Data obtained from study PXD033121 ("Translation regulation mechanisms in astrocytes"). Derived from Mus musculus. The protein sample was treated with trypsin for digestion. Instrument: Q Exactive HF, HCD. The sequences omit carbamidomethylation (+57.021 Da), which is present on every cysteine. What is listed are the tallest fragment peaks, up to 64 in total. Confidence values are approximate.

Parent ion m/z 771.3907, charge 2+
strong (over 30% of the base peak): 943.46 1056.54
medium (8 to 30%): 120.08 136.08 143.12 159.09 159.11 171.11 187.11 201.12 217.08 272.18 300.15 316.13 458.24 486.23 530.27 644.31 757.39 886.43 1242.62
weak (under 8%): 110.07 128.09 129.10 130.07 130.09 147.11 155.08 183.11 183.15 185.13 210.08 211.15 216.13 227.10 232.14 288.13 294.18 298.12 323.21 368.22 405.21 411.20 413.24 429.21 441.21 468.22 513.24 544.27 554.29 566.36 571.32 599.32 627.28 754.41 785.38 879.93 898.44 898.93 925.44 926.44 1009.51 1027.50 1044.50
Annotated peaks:
ion	m/z
y2	232.14
y5	530.27
y6	644.31
y7	757.39
y8	886.43
y9	943.46
y10	1056.54
y11	1242.62
b2	171.11
b3	300.15
b4	486.23
b5	599.32
b7	785.38
y5-NH3	513.24
y6-NH3	627.28
y9-H2O	925.44
y9-NH3	926.44
b4-H2O	468.22
a2	143.12
a4	458.24
a5	571.32
EW-CO internal	288.13
EW-H2O internal	298.12
EW internal	316.13
LEW-H2O internal	411.20
IGEI internal	413.24
LEW internal	429.21
imm. W	159.09
Best match: GLEWIGEINPSNGR (secure)
PTMs: none | Monoisotopic mass: 1540.7634 Da | Bond coverage: 9 of 13 | Measured neutral mass: 1540.767 Da | Cleavage: one end was not made by the enzyme